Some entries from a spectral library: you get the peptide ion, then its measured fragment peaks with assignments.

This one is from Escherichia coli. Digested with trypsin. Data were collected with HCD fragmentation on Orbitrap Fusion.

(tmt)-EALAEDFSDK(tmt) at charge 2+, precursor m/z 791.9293
158.300|3
159.139|5
175.119|4
176.166|12
181.608|7
188.166|8
218.150|2
229.173|2
230.176|79
248.187|3
286.103|2
313.249|2
331.224|19 a1
333.176|2
359.219|40 b1
375.278|2
376.281|68 y1
402.261|11 a2
420.208|3
430.256|47 b2
443.287|3
491.309|11 y2
515.345|9 a3
543.340|41 b3
567.277|4
578.340|15 y3
586.382|4 a4
614.376|25 b4
623.313|2
682.302|3
712.861|3
715.424|5 a5
723.404|3
725.408|34 y4
741.413|2
743.419|19 b5
782.922|12 precursor-H2O 2+
786.456|2
811.347|3
840.435|18 y5
858.445|45 b6
882.382|3
951.467|4 y6-H2O
969.477|13 y6
977.517|3 a7
995.463|2
1005.513|9 b7
1018.508|3
1040.514|26 y7
1042.541|2
1066.503|3
1092.545|3 b8
1131.589|2
1143.587|2
1153.598|11 y8
1189.560|3 b9-H2O
1207.571|25 b9
1224.635|19 y9
1225.583|7
1266.583|3
1335.668|2
1353.676|10
1406.703|11
1424.714|100
Confidence: 0.99

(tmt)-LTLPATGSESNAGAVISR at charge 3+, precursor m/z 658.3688
136.076|8
143.118|10
159.076|9
171.113|12
175.119|42 y1
181.606|18
181.613|10
187.071|14
201.123|13
226.118|12
230.176|55
243.134|8
252.134|12
262.151|10 y2
273.218|10
286.140|16
300.155|14
301.213|22
304.161|11
312.155|9
327.726|13
343.260|9
357.177|23
375.235|12 y3
376.282|20
403.229|17
433.273|13
444.308|26
474.303|12 y4
516.313|22
519.285|9
539.380|10 b3-H2O
557.392|92
557.693|12
558.027|30
594.313|22
602.361|43 y6
615.374|42
637.338|29
643.687|9
673.399|26 y7
716.429|39
717.432|50
725.481|43 b5
756.970|10
757.470|14
787.441|18 y8
788.011|13
826.529|14 b6
828.464|10
836.036|17
836.538|48
840.483|10
845.471|52
846.474|94
874.473|34 y9
883.549|10 b7
907.574|38
958.555|13
959.557|34
1003.515|10 y10
1015.576|29
1016.579|100
1129.663|11
Confidence: 0.99